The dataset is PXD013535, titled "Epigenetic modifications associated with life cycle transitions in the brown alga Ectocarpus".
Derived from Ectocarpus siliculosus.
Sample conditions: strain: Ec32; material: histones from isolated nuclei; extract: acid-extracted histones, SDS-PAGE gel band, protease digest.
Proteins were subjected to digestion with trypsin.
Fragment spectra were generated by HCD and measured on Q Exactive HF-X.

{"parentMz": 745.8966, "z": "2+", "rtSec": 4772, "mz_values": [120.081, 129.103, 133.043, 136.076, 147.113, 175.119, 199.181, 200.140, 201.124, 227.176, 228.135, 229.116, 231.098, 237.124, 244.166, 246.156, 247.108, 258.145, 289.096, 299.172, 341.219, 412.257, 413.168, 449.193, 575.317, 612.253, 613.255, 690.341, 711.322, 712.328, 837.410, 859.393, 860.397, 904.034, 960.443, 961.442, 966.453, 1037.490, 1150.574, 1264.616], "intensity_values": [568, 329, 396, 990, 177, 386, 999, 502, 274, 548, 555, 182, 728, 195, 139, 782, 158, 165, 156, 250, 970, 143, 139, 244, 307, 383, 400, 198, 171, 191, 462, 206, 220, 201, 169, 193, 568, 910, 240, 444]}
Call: LINLAEFDTIDAR (almost certain, 99%)
Mods: none
Molecular formula: C66H107N17O22
Theoretical neutral mass: 1489.7777 Da
Bond coverage: 9 of 12
Protein's organism: Ectocarpus siliculosus
Stretches of unproven order: T9-D11
What each peak is: 199.181 = a2, 341.219 = b3, 1037.490 = y9, 246.156 = y2, 120.081 = imm F, 966.453 = y8, 228.135 = internal IN, 227.176 = b2, 200.140 = internal IN-CO, 837.410 = y7, 1264.616 = y11, 175.119 = y1, 575.317 = y5, 201.124 = internal ID-CO, 299.172 = internal NLA, 1150.574 = y10, 690.341 = y6, 229.116 = internal ID, 412.257 = internal INLA